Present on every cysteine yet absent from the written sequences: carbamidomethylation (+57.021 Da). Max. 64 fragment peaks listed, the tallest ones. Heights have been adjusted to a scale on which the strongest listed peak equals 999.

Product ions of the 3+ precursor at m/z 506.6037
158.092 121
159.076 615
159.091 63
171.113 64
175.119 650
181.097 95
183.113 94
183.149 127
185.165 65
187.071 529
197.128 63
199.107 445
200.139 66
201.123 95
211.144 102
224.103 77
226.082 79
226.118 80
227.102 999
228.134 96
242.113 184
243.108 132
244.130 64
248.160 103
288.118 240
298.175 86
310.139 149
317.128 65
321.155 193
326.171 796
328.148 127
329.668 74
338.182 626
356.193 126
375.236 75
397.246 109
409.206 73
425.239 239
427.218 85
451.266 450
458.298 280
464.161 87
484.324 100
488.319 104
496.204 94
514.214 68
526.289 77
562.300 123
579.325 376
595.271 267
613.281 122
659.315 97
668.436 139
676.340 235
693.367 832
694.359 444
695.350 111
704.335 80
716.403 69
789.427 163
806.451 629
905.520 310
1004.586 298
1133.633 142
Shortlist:
  DATPEVVLNQLYR - confident, 99%
PTMs: none
Elemental formula: C67H108N18O22
Error: +0.5 ppm
Intensity explained: 76%
Bond coverage: 11 of 12
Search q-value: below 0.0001
From protein: DNA gyrase subunit A (gyrA, Q5LRS4)
Order not fixed by the main ion series: D1-A2
Fragment matches:
158.092 121 y1-NH3
159.076 615 a2
159.091 63 n/a
171.113 64 internal TP-CO
175.119 650 y1
181.097 95 internal TP-H2O
183.113 94 n/a
183.149 127 n/a
185.165 65 n/a
187.071 529 b2
197.128 63 n/a
199.107 445 internal TP
200.139 66 internal LN-CO
201.123 95 n/a
211.144 102 n/a
224.103 77 n/a
226.082 79 n/a
226.118 80 n/a
227.102 999 internal PE
228.134 96 internal LN
242.113 184 n/a
243.108 132 internal NQ
244.130 64 n/a
248.160 103 n/a
288.118 240 b3
298.175 86 n/a
310.139 149 internal TPE-H2O
317.128 65 n/a
321.155 193 y2-NH3
326.171 796 internal PEV
328.148 127 internal TPE
329.668 74 n/a
338.182 626 y2
356.193 126 internal LNQ
375.236 75 n/a
397.246 109 n/a
409.206 73 n/a
425.239 239 internal PEVV
427.218 85 internal TPEV
451.266 450 y3
458.298 280 n/a
464.161 87 n/a
484.324 100 n/a
488.319 104 n/a
496.204 94 b5-H2O
514.214 68 b5
526.289 77 n/a
562.300 123 y4-NH3
579.325 376 y4
595.271 267 b6-H2O
613.281 122 b6
659.315 97 n/a
668.436 139 n/a
676.340 235 y5-NH3
693.367 832 y5
694.359 444 n/a
695.350 111 n/a
704.335 80 n/a
716.403 69 n/a
789.427 163 y6-NH3
806.451 629 y6
905.520 310 y7
1004.586 298 y8
1133.633 142 y9

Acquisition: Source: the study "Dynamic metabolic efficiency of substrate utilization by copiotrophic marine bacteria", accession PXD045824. The study covers Alteromonas macleodii and Ruegeria pomeroyi DSS-3. Experimental condition: strain: DSS-3; material: cells; medium: glucose + acetate. Enzyme: trypsin. Source instrument: Orbitrap Fusion.